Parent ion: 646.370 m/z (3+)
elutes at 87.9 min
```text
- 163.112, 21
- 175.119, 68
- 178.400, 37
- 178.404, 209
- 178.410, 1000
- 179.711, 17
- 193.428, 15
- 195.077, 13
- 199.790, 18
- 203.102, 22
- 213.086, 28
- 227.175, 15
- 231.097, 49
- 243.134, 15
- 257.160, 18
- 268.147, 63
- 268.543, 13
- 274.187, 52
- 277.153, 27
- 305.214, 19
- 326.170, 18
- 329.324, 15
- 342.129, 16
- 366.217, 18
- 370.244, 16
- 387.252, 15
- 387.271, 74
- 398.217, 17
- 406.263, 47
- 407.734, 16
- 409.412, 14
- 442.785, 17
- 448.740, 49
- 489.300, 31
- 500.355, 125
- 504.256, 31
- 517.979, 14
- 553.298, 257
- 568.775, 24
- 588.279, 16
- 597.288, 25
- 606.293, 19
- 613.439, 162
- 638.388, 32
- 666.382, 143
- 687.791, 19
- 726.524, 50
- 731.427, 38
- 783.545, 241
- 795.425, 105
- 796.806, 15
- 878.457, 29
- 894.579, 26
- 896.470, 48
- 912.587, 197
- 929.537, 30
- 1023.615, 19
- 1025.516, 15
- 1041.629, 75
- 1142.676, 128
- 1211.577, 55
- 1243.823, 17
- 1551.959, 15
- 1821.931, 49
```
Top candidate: [TMTpro]-TM[Oxidation]LETEEGILLLVR
Conf.: 99%
Modified residues: a TMTpro tag on the N-terminus and oxidation on M2
Formula: C79[13C]7H150N18[15N]2O27S
Calculated mass: 1936.0876 Da
Intensity explained: 54%
Protein: Protein diaphanous homolog 1 (DIAPH1, O60610)
Residues: 233-246
Organism: Homo sapiens
Observed mass: 1936.088 Da
Explained peaks:
b2+	553.298
y7+	783.545
y8+	912.587
y5+	613.439
b3+	666.382
y10+	1142.676
y4+	500.355
b4+	795.425
y9+	1041.629
y3+	387.271
y1+	175.119
b8+	1211.577
y2+	274.187
y6+	726.524
int(ET)	231.097
b5+	896.470
b1+	406.263
b4-CH4SO+	731.427
a3+	638.388
b2-CH4SO+	489.300
b5-H2O+	878.457
int(ET-H2O)	213.086
y8-H2O+	894.579
int(ET-CO)	203.102
y9-H2O+	1023.615
whole tag	305.214
y2-NH3+	257.160
y3-NH3+	370.244
int(IL)	227.175
b6+	1025.516
int(LE)	243.134

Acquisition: organism=Homo sapiens. Recorded for this sample: strain: HCT116; material: cell lysate; extract: soluble fraction after 48-58 °C heat gradient; multiplexed treatments: water control, O-acetyl-ADP-ribose, ADP-ribose, nicotinamide, NAD, AMP (1 mM each). Digestion: trypsin. Precursors were fragmented using HCD; instrument: Orbitrap Fusion Lumos.